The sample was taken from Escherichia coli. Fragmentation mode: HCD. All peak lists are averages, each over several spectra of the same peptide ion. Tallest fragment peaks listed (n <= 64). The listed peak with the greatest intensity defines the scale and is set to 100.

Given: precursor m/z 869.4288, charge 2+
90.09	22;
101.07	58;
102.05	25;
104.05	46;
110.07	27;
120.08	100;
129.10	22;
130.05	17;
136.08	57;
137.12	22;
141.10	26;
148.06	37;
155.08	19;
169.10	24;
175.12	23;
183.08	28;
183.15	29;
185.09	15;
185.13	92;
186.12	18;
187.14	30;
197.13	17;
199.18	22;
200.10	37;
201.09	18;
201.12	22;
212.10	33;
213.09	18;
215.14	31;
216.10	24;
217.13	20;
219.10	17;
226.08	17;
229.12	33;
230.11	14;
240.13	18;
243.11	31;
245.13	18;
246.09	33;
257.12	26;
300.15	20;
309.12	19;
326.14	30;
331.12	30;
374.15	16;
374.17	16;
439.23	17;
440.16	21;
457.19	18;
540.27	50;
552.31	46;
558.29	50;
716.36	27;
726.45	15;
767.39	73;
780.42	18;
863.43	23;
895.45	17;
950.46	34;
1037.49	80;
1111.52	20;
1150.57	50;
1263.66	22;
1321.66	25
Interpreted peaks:
185.13 → y1 +R(+10.01)
558.29 → y4 +PFE
716.36 → y6 +GT
863.43 → y7 +F
950.46 → y8 +S
1037.49 → y9 +S
1150.57 → y10 +L
1263.66 → y11 +L
246.09 → b2 +MN
374.15 → b3 +Q
457.19 → b4-H2O
374.17 → internal PFE
101.07 → immonium Q
102.05 → immonium E
104.05 → immonium M
120.08 → immonium F
Possible peptides:
1) MNQTLLSSFGTPFER(+10.01), almost certain
Formula: C70[13C]6H118N16[15N]4O24S
Monoisotopic mass: 1736.8431 Da
Intensity explained: 36%
Bonds covered: 10 of 14
Protein match: 3,4-dihydroxy-2-butanone 4-phosphate synthase (ribB, P0A7J0)
Organism: Escherichia coli